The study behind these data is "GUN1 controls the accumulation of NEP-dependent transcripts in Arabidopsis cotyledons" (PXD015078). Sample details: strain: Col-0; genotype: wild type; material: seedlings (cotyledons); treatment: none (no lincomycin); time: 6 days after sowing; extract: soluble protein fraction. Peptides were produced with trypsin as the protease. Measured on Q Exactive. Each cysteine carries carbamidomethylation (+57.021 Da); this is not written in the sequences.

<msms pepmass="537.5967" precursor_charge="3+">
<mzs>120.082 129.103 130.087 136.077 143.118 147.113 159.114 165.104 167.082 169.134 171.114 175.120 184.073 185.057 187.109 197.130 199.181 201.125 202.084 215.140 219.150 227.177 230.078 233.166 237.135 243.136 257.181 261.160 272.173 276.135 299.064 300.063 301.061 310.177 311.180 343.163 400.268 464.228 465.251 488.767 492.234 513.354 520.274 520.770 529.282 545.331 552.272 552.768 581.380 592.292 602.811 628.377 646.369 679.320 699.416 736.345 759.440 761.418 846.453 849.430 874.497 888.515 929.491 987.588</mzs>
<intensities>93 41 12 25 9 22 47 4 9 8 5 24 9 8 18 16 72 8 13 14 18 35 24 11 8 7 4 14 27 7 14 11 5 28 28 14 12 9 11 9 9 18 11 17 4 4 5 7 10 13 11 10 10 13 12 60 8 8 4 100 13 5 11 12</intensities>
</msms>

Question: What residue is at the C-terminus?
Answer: R = arginine.

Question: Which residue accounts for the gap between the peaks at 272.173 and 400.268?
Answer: Gap of 128.095 observed, consistent with residue mass 128.095 for lysine (K).

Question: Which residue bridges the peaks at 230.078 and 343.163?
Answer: Delta = 113.085; match: leucine or isoleucine (L/I) (residue mass 113.084).

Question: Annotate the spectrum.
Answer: 175.120 (y1+), 272.173 (y2+), 400.268 (y3+), 513.354 (y4+), 257.181 (y4++), 628.377 (y5+), 699.416 (y6+), 846.453 (y7+), 230.078 (b2+), 343.163 (b3+), 929.491 (y8-CH4SO+), 552.272 (y9-H2O++), 552.768 (y9-NH3++), 202.084 (a2+), 120.082 (Imm-F)

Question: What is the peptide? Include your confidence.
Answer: {"NDLFQM(ox)M(ox)ADIKPR": "99%"}

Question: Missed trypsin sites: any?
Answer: Zero.